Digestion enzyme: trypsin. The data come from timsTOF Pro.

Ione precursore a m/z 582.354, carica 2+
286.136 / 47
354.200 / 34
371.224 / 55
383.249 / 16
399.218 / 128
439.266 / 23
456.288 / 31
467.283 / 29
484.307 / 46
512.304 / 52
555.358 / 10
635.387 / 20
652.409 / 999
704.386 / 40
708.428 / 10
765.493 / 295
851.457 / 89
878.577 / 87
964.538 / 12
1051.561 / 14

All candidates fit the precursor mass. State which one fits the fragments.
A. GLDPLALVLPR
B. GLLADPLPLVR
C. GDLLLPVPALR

C; GDLLLPVPALR. b and y ions matched: 2 for A, 0 for B and 10 for C.

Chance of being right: 99%
Assigned peaks:
286.14  b3
371.22  a4
383.25  y7^2
399.22  b4
439.27  y4-17
456.29  y4
484.31  a5
512.30  b5
555.36  y5
635.39  y6-17
652.41  y6
708.43  b7
765.49  y7
878.58  y8